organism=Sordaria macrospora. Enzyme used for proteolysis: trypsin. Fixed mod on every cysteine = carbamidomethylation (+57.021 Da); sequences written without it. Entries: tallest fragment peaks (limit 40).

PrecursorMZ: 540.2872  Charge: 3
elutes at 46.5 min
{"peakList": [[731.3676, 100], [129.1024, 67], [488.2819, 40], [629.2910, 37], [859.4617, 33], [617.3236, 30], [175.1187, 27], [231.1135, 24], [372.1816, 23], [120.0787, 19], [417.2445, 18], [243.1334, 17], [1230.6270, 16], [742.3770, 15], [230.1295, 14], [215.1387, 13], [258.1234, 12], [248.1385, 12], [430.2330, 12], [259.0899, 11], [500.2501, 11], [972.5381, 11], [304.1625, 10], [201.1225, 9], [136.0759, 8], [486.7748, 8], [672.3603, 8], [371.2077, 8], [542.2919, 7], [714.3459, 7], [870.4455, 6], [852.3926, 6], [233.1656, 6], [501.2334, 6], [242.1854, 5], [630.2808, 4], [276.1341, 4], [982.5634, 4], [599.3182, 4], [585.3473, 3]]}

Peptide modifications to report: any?
No.

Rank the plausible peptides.
QFLEEIKNEAIER
Conf.: 0.99

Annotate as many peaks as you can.
731.3676 (y6), 488.2819 (y4), 629.2910 (b5-18), 859.4617 (y7), 617.3236 (y5), 175.1187 (y1), 120.0787 (imm(F)), 417.2445 (y3), 243.1334 (int. LE), 1230.6270 (y10), 742.3770 (b6-18), 215.1387 (int. LE-28), 258.1234 (b2-18), 248.1385 (a2), 430.2330 (y7(2+)), 259.0899 (int. EE), 500.2501 (b4-18), 972.5381 (y8), 304.1625 (y2), 486.7748 (y8(2+)), 672.3603 (y11(2+)), 371.2077 (b3-18), 542.2919 (y9-18(2+)), 714.3459 (y6-17), 501.2334 (b4-17), 242.1854 (int. IK), 630.2808 (b5-17), 276.1341 (b2), 599.3182 (y5-18)

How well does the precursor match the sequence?
We calculate m/z 540.2860, so the error is +2.2 ppm.

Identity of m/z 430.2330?
For m/z 430.2330, the assignment is y7(2+): the last 7 residues (KNEAIER), charge 2+.